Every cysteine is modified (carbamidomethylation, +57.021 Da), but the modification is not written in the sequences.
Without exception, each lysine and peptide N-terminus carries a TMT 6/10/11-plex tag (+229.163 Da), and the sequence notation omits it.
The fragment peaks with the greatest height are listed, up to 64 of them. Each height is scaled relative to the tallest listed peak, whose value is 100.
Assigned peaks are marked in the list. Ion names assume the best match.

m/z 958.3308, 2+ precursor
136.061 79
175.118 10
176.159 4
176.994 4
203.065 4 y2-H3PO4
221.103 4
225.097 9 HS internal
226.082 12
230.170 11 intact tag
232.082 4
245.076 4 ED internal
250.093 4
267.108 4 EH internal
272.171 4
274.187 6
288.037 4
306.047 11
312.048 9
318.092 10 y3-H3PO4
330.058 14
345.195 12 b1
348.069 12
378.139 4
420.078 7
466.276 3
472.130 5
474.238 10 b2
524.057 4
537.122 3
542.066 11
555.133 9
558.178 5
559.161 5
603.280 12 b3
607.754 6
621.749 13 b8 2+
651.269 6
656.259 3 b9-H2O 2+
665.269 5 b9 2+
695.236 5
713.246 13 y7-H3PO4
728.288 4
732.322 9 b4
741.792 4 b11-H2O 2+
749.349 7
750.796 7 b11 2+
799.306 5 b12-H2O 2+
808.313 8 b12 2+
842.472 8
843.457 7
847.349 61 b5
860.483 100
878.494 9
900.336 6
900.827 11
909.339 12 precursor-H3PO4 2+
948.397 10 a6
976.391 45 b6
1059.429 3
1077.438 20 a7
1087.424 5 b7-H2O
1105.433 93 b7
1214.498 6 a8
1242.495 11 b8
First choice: DEEEDEEHSGNDS[+79.9663]D 75% or DEEEDEEHS[+79.9663]GNDSD 25%
Protein match: Cell division control protein 45 homolog (CDC45, O75419)
Position in protein: 136-149
Species: Homo sapiens

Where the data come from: Taxon: Homo sapiens. Experimental condition: material: cells; medium: IMDM with GlutaMAX and 10% fetal bovine serum; extract: pSer/pThr phosphopeptides (Ti4+-IMAC). Protein digestion was performed with trypsin. Instrument: Q Exactive Plus (fragmentation by HCD).